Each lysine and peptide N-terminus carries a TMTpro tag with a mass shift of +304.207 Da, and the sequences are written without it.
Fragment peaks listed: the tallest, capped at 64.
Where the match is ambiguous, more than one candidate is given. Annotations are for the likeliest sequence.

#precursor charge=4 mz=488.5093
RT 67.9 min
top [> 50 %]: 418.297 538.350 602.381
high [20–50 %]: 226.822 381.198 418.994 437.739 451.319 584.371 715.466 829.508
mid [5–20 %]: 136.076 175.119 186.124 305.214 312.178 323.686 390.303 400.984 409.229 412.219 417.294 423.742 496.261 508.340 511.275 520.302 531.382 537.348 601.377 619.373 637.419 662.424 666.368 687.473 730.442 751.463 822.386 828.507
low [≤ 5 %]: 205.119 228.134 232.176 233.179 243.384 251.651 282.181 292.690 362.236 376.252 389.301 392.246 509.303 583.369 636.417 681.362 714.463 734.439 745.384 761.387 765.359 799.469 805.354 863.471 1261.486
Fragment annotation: 175.119: y1 +R, 312.178: y2 +H, 409.229: y3 +P, 205.119: y3++, 496.261: y4 +S, 666.368: y6 +GL, 362.236: b1 +G, 509.303: b2 +F, 323.686: b3++ +H, 761.387: b4 +D, 381.198: b4++, 437.739: b5++ +I, 511.275: b6++ +F, 136.076: Imm-Y, 305.214: cleaved tag
Possible peptides:
1. GFHDIFYTGLSPHR | 0.99
Elemental formula: C85[13C]7H132N22[15N]2O23 | Theoretical neutral mass: 1950.0073 Da | Intensity explained: 18% | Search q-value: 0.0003 | Observed mass: 1950.008 Da | Order not shown by the fragments: Y7-T8, G9-L10

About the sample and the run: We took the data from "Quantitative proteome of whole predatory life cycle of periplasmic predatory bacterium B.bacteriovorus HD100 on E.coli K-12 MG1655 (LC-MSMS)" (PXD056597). Sample origin: Bdellovibrio bacteriovorus HD100. Experimental condition: strain: HD100 and K-12 MG1655; material: cell pellet; genotype: wild type; medium: Ca/HEPES buffer. The proteins were cleaved with trypsin. MS instrument: Orbitrap Fusion Lumos.